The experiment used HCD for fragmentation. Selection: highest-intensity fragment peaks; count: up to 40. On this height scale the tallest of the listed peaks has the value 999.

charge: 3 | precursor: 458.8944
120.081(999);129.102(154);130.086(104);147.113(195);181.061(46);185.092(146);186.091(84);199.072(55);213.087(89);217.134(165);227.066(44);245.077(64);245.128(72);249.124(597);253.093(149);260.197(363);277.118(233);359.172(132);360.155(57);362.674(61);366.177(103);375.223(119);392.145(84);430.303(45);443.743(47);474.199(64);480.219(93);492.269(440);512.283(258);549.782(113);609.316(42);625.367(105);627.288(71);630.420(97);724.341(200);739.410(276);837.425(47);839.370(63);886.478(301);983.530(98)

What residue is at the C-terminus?
It is lysine (K).

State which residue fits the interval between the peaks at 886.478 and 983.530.
The match is proline (P): gap 97.052, residue mass 97.053.

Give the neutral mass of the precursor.
Evaluating 3 × (m/z − 1.00728) gives 1373.661 Da.

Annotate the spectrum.
m/z 147.11: y1
m/z 260.20: y2
m/z 375.22: y3
m/z 512.28: y4
m/z 625.37: y5
m/z 739.41: y6
m/z 886.48: y7
m/z 443.74: y7²⁺
m/z 983.53: y8
m/z 492.27: y8²⁺
m/z 549.78: y9²⁺
m/z 277.12: b2
m/z 392.15: b3
m/z 129.10: y1-H2O
m/z 130.09: y1-NH3
m/z 249.12: a2
m/z 185.09: DP-CO internal
m/z 213.09: DP internal
m/z 217.13: PF-CO internal
m/z 227.07: ED-H2O internal
m/z 245.08: ED internal
m/z 245.13: PF internal
m/z 253.09: HD internal
m/z 359.17: PFN internal
m/z 360.16: DPF internal
m/z 366.18: IHD internal
m/z 474.20: DPFN internal
m/z 480.22: NIHD internal
m/z 609.32: PFNIH internal
m/z 724.34: PFNIHD internal
m/z 120.08: imm F

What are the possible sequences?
{"FEDPFNIHDLK": "secure"}

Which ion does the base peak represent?
m/z 120.081 = imm F; the immonium ion of phenylalanine.

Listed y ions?
y1, y2, y3, y4, y5, y6, y7, y8 and y9.